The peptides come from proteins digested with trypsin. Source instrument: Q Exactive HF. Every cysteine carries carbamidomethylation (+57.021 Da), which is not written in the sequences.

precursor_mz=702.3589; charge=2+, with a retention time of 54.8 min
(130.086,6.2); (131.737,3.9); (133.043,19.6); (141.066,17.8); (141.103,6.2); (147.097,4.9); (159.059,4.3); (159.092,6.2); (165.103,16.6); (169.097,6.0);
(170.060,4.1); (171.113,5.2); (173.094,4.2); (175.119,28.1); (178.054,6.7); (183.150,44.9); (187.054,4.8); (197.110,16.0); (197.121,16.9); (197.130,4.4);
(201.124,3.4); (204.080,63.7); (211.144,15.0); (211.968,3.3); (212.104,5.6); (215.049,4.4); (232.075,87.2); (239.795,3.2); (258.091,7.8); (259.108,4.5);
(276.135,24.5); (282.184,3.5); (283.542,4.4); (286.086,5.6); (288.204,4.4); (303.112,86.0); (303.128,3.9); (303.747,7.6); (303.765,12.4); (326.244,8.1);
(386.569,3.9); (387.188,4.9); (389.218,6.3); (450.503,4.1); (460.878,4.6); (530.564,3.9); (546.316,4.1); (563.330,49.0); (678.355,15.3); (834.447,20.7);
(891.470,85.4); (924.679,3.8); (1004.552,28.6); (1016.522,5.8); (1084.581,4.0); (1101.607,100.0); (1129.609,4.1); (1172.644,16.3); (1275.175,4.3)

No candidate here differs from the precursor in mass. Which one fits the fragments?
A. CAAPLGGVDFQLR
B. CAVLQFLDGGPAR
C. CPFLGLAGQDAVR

CAAPLGGVDFQLR, option A.

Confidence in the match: near certain
Interpreted peaks:
175.119 y1
288.204 y2
563.330 y4
678.355 y5
389.218 y6++
834.447 y7
891.470 y8
1004.552 y9
1101.607 y10
1172.644 y11
232.075 b2
303.112 b3
1084.581 y10-NH3
133.043 a1
204.080 a2
141.103 internal AP-CO
169.097 internal AP
171.113 internal LG
183.150 internal PL-CO
211.144 internal PL
276.135 internal FQ